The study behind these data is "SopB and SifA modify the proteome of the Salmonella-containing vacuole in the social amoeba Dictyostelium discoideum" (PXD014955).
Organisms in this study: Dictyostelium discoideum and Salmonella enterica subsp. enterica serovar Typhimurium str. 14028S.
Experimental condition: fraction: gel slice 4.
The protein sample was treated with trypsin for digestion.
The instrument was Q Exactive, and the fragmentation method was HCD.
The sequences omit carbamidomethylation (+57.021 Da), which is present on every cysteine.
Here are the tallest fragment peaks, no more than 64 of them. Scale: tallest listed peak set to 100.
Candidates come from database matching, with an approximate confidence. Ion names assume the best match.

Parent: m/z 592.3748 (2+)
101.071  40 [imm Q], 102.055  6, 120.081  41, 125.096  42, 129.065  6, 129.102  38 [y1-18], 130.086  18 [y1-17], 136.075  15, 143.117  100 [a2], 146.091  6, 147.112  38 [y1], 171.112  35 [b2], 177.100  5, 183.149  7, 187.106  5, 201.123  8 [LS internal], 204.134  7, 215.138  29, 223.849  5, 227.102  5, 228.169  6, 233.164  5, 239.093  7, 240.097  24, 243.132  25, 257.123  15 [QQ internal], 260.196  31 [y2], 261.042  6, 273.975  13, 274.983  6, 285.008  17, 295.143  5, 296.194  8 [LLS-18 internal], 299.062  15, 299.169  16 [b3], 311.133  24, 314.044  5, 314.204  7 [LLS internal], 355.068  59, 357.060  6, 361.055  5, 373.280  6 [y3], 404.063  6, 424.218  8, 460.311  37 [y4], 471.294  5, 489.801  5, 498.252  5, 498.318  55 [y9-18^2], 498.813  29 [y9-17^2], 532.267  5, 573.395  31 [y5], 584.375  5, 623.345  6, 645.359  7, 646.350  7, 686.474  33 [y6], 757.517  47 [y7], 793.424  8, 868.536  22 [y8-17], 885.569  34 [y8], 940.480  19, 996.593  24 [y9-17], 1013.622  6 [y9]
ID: AVQQALLSIIK
ID confidence: 99%
Close rivals: n/a
Mods: none
Elemental formula: C54H98N14O15
Calculated monoisotopic mass: 1182.7336 Da
Precursor mass error: +1.2 ppm
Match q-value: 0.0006
Taxon: Dictyostelium discoideum
Measured neutral mass: 1182.735 Da
Order not shown by the fragments: A1-V2